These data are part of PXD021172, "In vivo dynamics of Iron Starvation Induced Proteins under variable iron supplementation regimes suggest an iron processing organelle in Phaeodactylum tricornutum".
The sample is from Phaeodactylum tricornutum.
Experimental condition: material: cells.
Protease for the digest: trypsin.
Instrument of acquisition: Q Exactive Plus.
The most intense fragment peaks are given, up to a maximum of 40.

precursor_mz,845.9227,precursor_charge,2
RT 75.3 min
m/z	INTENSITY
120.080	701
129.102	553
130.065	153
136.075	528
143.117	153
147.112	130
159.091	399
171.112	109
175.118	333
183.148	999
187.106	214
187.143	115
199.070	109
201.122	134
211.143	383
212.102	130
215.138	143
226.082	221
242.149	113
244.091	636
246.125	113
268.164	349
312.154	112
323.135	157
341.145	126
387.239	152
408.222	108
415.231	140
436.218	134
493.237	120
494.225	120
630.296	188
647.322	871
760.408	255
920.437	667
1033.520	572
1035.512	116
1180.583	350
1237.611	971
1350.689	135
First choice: ENPIGFLC[Carbamidomethyl]LPFNNR
Confidence: very high, 99%
Chemical formula: C76H115N21O21S
Monoisotopic mass: 1689.8297 Da
Precursor mass error: +0.7 ppm
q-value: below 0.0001
Protein match: Uncharacterized protein (PTTT1_LOCUS9082, A0A8J9S1K2)
Location: 201-214
Taxon: Phaeodactylum tricornutum
Measured neutral mass: 1689.831 Da
Fragment ions: 183.148 int(PI-CO), 1237.611 y10, 647.322 y5, 120.080 imm. F, 920.437 y7, 244.091 b2, 1033.520 y8, 211.143 int(PI), 1180.583 y9, 268.164 int(PIG), 175.118 y1, 760.408 y6, 226.082 b2-H2O, 630.296 y5-NH3, 323.135 b3-H2O, 143.117 int(IG-CO), 415.231 int(PIGF), 1350.689 y11, 436.218 b4-H2O, 212.102 int(NP), 341.145 b3, 493.237 b5-H2O, 494.225 b5-NH3, 171.112 int(IG)